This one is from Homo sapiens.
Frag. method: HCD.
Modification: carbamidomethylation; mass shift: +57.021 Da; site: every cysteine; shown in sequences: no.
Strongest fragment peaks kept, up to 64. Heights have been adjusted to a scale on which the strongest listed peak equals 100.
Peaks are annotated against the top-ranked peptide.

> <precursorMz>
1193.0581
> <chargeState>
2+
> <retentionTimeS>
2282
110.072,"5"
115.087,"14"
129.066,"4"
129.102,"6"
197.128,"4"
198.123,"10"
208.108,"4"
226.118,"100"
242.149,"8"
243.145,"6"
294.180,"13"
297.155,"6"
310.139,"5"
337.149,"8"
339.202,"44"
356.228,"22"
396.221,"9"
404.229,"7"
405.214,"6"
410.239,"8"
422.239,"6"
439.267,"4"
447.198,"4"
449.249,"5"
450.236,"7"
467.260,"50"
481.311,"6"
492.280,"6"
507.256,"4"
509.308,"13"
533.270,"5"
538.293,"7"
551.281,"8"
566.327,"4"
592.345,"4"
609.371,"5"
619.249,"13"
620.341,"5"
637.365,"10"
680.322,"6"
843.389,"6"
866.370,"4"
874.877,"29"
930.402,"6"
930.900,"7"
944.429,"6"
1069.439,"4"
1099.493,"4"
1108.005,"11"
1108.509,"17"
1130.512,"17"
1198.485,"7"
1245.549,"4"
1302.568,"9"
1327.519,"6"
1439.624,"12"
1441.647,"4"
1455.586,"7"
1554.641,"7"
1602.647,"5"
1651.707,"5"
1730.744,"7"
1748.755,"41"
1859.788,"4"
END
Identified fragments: 294.180 y2 | 422.239 y3 | 551.281 y4 | 680.322 y5 | 843.389 y6 | 944.429 y7 | 1130.512 y8 | 1245.549 y9 | 1302.568 y10 | 1439.624 y11 | 1554.641 y12 | 1651.707 y13 | 1748.755 y14 | 874.877 y14++ | 1108.005 y18++ | 396.221 b4 | 509.308 b5 | 637.365 b6 | 129.102 y1-H2O | 404.229 y3-H2O | 405.214 y3-NH3 | 533.270 y4-H2O | 1730.744 y14-H2O | 866.370 y14-NH3++ | 1859.788 y15-NH3 | 930.402 y15-NH3++ | 1099.493 y18-NH3++ | 492.280 b5-NH3 | 620.341 b6-NH3 | 481.311 a5 | 609.371 a6 | 297.155 int(APQ) | 310.139 int(PPD) | 339.202 int(PQL) | 410.239 int(APQL) | 447.198 int(PPDH) | 467.260 int(PQLQ) | 619.249 int(PPDHGD) | 110.072 imm. H | 930.900 y15-NH3++ isotope | 1108.509 y18++ isotope
Sequence: VAPQLQPPDHGDWTYEEQFK (99%)
Elemental formula: C109H153N27O34; Calculated mass: 2384.1073 Da; Precursor error: -2.4 ppm; Matched intensity: 64%; Precursor neutral mass: 2384.102 Da; Stretches of unproven order: V1-A2, P3-Q4, F19-K20